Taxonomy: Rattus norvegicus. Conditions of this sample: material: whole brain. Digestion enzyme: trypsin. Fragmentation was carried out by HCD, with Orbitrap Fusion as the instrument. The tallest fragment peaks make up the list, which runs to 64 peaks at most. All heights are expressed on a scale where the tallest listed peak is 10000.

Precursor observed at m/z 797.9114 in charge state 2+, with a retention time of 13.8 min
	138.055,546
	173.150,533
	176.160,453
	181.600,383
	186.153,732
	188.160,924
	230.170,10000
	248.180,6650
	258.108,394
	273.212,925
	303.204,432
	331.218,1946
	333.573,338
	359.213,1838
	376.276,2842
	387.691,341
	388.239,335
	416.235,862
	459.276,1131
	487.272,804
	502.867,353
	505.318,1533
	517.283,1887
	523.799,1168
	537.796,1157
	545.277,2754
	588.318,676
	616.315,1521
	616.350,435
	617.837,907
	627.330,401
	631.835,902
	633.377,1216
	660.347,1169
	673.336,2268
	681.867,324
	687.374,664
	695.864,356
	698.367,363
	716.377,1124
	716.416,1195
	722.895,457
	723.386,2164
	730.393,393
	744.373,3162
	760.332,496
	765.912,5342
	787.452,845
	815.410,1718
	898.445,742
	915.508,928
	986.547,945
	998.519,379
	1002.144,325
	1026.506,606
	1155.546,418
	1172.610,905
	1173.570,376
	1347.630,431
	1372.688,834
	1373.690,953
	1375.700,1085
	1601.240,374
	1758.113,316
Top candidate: [+229.1629]-EGEAGAAM[+15.9949]QEK[+229.1629]
Estimated confidence: 0.99
Modifications: a TMT 6/10/11-plex tag on the N-terminus, oxidation on M8 and a TMT 6/10/11-plex tag on K11 | Formula: C60[13C]8H113N15[15N]2O24S | Monoisotopic mass: 1593.8074 Da | Precursor mass error: +0.5 ppm | Share of listed intensity explained: 61% | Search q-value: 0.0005 | Protein match: RCG19966 (Tspyl4, F7EPM0) | Organism: Rattus norvegicus | Precursor neutral mass: 1593.808 Da | Stretches of unproven order: none
Peaks accounted for: {"intact tag": 230.170, "prec-CH4SO++": 765.912, "b6": 744.373, "y1": 376.276, "b3": 545.277, "b5": 673.336, "a1": 331.218, "a3": 517.283, "b1": 359.213, "b7": 815.410, "y2": 505.318, "b4": 616.315, "y3": 633.377, "y4-CH4SO": 716.416, "a6": 716.377, "y8-CH4SO": 986.547, "y7-CH4SO": 915.508, "y10-CH4SO": 1172.610, "b2": 416.235, "y5-CH4SO": 787.452, "b8-CH4SO": 898.445, "a4": 588.318, "b9-CH4SO": 1026.506, "y3-NH3": 616.350, "b10-CH4SO": 1155.546, "int GEA": 258.108, "a2": 388.239}